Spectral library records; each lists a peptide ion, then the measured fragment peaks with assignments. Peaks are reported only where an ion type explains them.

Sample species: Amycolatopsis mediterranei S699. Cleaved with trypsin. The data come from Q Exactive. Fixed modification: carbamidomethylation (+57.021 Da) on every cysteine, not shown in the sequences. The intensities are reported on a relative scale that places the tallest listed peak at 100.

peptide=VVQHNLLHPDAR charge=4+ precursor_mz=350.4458
    101.07; 3 (imm(Q))
    110.07; 100 (imm(H))
    158.09; 3 (y1-NH3)
    171.15; 21 (a2)
    175.12; 13 (y1)
    199.14; 4 (b2)
    200.14; 5 (int(VQ-CO))
    223.16; 4 (int(LH-CO))
    228.13; 7 (int(VQ))
    229.13; 3 (y2-NH3)
    229.62; 24 (y4++)
    246.16; 75 (y2)
    251.15; 4 (int(LH))
    252.11; 10 (int(HN))
    298.15; 8 (y5++)
    310.18; 15 (b3-NH3)
    358.19; 5 (y9+++)
    361.18; 15 (y3)
    365.19; 8 (int(VQH))
    441.21; 3 (y4-NH3)
    458.24; 52 (y4)
    468.25; 4 (y8++)
    478.28; 8 (int(HNLL))
    536.79; 9 (y9++)
    595.29; 16 (y5)
    708.38; 8 (y6)
    821.46; 6 (y7)
    935.50; 6 (y8)
How sure: 0.99